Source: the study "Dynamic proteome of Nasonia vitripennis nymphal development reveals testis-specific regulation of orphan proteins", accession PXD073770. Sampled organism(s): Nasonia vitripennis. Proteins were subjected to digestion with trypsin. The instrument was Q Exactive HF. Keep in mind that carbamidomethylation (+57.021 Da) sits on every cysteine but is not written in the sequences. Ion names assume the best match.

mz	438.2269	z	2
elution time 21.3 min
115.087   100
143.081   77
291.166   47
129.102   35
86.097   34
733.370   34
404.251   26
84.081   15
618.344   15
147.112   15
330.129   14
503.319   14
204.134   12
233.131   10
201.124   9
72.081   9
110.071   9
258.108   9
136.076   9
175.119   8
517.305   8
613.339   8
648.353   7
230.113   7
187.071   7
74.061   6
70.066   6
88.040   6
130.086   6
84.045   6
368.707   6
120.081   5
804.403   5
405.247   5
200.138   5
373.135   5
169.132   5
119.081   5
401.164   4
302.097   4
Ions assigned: imm V 72.081 | imm K-NH3 84.081 | imm L/I 86.097 | imm D 88.040 | a2 115.087 | y1-H2O 129.102 | y1-NH3 130.086 | b2 143.081 | y1 147.112 | int AD 187.071 | int IS 201.124 | y2 204.134 | a3 230.113 | b3 258.108 | y3 291.166 | int ADD 302.097 | int DDV 330.129 | b4 373.135 | int ADDV 401.164 | y4 404.251 | y5 503.319 | y6 618.344 | y7 733.370 | y8 804.403
Potential peptides:
* AADDVISGK (prob. 99%)
Mods: none; Elemental formula: C36H62N10O15; Precursor error: -0.4 ppm; Intensity explained: 83%; Measured neutral mass: 874.439 Da